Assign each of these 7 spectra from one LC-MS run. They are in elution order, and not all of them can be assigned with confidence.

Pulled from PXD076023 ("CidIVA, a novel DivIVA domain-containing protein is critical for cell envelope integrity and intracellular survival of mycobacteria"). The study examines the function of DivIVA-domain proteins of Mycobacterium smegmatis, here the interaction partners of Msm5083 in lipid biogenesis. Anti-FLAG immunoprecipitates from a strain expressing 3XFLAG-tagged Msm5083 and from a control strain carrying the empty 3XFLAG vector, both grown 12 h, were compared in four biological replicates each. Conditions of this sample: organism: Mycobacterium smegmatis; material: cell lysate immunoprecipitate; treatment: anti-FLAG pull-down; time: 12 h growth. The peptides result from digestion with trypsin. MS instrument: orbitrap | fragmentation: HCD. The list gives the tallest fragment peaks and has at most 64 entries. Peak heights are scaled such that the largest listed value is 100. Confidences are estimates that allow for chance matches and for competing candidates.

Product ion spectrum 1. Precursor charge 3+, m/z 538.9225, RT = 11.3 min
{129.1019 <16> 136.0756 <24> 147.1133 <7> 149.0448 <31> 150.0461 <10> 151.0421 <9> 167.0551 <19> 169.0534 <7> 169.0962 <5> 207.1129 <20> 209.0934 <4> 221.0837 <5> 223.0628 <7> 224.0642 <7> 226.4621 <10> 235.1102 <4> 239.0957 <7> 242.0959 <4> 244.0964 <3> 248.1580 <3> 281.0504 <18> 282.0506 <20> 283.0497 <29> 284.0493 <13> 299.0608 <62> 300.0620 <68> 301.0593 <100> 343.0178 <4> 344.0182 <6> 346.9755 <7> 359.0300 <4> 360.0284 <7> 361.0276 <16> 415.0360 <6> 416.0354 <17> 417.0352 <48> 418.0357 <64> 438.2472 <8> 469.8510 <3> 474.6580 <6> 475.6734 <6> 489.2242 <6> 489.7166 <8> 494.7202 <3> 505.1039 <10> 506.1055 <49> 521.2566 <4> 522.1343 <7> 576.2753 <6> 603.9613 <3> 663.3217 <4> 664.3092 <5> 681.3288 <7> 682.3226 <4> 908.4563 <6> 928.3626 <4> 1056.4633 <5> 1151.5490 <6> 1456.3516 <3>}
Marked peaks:
  129.1019 y1-18
  136.0756 imm(Y)
  147.1133 y1
  207.1129 a2
  235.1102 b2
  438.2472 y4
  576.2753 y10^2
  663.3217 y6-18
  664.3092 y6-17
  681.3288 y6
  682.3226 y12-17^2
  908.4563 y8
  1151.5490 y10
Top hit: AYTQDQNLQDGPHK, probability 90%
Elemental formula: C68H103N21O25
Monoisotopic mass: 1613.7434 Da
Explained intensity: 14%
Precursor neutral mass: 1613.746 Da

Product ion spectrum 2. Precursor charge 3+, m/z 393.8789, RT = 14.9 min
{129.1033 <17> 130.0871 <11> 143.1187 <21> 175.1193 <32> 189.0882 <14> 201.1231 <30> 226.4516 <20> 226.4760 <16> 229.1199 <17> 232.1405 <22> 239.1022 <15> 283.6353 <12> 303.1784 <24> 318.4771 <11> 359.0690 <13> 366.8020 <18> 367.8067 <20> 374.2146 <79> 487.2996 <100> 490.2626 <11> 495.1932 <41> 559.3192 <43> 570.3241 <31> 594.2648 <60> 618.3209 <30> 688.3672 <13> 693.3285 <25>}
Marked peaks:
  175.1193 y1
  303.1784 y3
  374.2146 y4
  487.2996 y5
  495.1932 b5
  594.2648 b6
  693.3285 b7
Top hit: DAGHNVVIAGAR, probability 99%
Elemental formula: C49H82N18O16
Monoisotopic mass: 1178.6156 Da
Explained intensity: 48%
Precursor neutral mass: 1178.615 Da

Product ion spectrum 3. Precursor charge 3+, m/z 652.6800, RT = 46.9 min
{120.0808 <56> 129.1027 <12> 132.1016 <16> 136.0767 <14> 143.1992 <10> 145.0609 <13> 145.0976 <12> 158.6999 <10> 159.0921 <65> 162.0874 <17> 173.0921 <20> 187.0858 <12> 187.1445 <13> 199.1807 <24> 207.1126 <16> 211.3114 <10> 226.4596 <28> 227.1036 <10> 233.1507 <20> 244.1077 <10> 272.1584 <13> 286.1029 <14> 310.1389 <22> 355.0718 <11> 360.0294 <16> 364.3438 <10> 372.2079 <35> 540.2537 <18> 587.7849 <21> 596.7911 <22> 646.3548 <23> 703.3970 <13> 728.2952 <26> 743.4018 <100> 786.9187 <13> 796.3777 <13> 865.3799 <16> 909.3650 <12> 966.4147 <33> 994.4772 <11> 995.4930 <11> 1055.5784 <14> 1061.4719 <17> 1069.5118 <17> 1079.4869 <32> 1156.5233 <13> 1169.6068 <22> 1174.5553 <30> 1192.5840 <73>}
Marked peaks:
  145.0976 a2
  159.0921 imm(W)
  173.0921 b2
  272.1584 b3
  372.2079 y7^2
  646.3548 y6
  743.4018 y7
  1169.6068 y11
Top hit: TAVLSAGWPETVPGVTVDR via the M+1 peak, probability 80%
Precursor neutral mass: 1955.018 Da (M+1 peak)

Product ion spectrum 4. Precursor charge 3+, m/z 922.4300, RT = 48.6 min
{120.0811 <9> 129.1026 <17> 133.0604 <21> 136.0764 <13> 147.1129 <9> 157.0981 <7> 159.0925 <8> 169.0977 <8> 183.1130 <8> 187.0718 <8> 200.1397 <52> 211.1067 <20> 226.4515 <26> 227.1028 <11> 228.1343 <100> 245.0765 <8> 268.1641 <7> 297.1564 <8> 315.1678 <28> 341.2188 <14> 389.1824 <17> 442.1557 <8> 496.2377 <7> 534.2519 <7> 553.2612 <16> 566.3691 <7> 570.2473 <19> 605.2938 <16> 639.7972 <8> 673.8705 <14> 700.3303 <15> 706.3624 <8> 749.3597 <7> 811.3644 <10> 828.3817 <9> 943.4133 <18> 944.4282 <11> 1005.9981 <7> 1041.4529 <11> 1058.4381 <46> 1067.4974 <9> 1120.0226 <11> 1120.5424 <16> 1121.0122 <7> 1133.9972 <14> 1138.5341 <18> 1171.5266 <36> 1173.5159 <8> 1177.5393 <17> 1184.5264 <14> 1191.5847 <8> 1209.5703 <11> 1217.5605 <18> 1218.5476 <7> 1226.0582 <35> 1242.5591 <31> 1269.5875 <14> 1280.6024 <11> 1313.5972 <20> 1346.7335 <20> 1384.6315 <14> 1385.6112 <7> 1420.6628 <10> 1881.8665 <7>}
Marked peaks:
  120.0811 imm(F)
  129.1026 y1-18
  147.1129 y1
  187.0718 internal GE
  200.1397 a2
  211.1067 b2-17
  228.1343 b2
  297.1564 b3-18
  315.1678 b3
  442.1557 internal PN(+0.98)GGD
  496.2377 y4
  553.2612 y5
  570.2473 internal PN(+0.98)GGDK
  700.3303 y6
  749.3597 y14^2
  811.3644 y7-17
  828.3817 y7
  943.4133 y8
  1058.4381 y9
  1120.0226 y22^2
  1171.5266 y10
  1177.5393 y23^2
  1217.5605 y24-17^2
  1226.0582 y24^2
  1242.5591 y11
  1269.5875 y25^2
  1313.5972 y12
  1384.6315 y13
  1881.8665 y18
Top hit: NLSPN(+0.98)GGDKPTGELAAAIDDQFGSFDK, probability 98%
Elemental formula: C119H181N31O45
Monoisotopic mass: 2764.2828 Da
Explained intensity: 60%
Precursor neutral mass: 2764.268 Da

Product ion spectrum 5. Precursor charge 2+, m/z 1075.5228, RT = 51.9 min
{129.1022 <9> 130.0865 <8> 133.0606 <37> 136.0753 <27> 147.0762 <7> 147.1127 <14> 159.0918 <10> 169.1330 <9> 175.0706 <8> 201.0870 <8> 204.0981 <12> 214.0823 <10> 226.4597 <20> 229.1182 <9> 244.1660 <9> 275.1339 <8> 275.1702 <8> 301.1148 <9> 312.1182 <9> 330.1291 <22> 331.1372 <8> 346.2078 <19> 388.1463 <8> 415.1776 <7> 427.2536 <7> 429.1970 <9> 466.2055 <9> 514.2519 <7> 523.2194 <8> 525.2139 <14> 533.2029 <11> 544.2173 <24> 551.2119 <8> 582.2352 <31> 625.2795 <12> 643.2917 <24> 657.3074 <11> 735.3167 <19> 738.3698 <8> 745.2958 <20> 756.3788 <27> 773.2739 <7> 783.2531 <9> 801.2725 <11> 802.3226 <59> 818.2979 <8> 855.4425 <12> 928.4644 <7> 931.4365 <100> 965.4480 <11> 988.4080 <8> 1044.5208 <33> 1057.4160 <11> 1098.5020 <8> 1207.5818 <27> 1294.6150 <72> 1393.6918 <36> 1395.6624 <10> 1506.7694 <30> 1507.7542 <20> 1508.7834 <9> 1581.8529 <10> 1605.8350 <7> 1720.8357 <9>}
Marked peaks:
  129.1022 y1-18
  130.0865 y1-17
  136.0753 imm(Y)
  147.1127 y1
  201.0870 b2
  229.1182 internal EV
  312.1182 b3-18
  330.1291 b3
  427.2536 internal VDVL
  429.1970 b4
  514.2519 y10-17^2
  625.2795 b6-18
  643.2917 b6
  735.3167 y7
  738.3698 b7-18
  756.3788 b7
  855.4425 b8
  931.4365 y9
  1044.5208 y10
  1207.5818 y11
  1294.6150 y12
  1393.6918 y13
  1506.7694 y14
  1605.8350 y15
Top hit: EAEVDVLVSYLPVGSEEADK via the M+1 peak, probability 90%
Elemental formula: C94H149N21O36
Monoisotopic mass: 2148.0474 Da
Explained intensity: 51%
Precursor neutral mass: 2149.031 Da (M+1 peak)

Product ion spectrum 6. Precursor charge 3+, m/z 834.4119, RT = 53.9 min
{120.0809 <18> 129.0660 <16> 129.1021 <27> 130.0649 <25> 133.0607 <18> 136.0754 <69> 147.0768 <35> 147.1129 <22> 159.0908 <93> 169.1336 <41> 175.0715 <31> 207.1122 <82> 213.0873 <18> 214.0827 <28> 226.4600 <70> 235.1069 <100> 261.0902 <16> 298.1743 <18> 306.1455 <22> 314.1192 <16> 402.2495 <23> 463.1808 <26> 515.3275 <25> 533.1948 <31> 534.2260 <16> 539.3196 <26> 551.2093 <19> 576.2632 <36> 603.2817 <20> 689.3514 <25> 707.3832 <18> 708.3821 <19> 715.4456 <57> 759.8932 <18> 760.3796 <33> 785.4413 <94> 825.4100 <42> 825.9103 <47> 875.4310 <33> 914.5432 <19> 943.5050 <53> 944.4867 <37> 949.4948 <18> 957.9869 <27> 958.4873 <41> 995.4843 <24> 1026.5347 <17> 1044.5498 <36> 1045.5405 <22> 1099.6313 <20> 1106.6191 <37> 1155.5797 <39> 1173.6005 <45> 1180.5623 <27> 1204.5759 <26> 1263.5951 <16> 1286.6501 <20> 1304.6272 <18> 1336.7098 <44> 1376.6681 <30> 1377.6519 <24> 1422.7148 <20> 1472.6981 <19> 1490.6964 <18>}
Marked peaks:
  129.1021 y1-18
  136.0754 imm(Y)
  147.1129 y1
  159.0908 imm(W)
  207.1122 a2
  235.1069 b2
  306.1455 b3
  463.1808 internal PYSD
  576.2632 internal PYSDL
  689.3514 internal PYSDLI
  785.4413 y7
  943.5050 y9
  1026.5347 y10-18
  1044.5498 y10
  1155.5797 y11-18
  1173.6005 y11
  1180.5623 b10
  1263.5951 b11-64
Top hit: AYAPYSDLIWM(+15.99)ETGTPDLELAK via the M+1 peak, probability 85%
Elemental formula: C114H170N24O37S
Monoisotopic mass: 2499.1879 Da
Explained intensity: 40%
Precursor neutral mass: 2500.214 Da (M+1 peak)

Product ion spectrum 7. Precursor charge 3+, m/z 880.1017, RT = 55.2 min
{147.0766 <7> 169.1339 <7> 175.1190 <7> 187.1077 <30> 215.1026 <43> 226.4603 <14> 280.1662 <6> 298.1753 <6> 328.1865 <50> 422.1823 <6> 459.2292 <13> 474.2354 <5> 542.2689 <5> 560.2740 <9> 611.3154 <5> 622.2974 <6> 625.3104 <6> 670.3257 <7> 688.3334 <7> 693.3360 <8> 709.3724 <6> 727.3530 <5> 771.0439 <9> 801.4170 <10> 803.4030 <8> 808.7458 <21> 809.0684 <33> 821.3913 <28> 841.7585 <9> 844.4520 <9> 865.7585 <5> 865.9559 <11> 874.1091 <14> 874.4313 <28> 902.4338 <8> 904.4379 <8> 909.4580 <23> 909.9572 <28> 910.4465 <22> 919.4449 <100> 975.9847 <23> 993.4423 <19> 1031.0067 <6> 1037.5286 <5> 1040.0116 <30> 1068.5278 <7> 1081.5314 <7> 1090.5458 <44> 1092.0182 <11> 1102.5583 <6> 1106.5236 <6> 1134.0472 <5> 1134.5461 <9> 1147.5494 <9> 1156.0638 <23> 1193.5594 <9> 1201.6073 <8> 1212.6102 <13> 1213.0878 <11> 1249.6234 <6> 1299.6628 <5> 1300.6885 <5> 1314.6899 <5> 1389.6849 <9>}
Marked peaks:
  175.1190 y1
  422.1823 y3
  622.2974 y5
  693.3360 y6
  821.3913 y7
  993.4423 y9
  1106.5236 y10
  1134.5461 b10
  1193.5594 y11
  1389.6849 y13
Top hit: DFLMTQTPLSLPVSLGDQASISC(+57.02)R via the M+2 peak, probability 55%; else DFLMTQ(+0.98)TPLSLPVSLGDQASISC(+57.02)R via the M+1 peak, probability 35%
The extra dalton could be deamidation or an isotope peak.
Precursor neutral mass: 2637.283 Da (M+2 peak)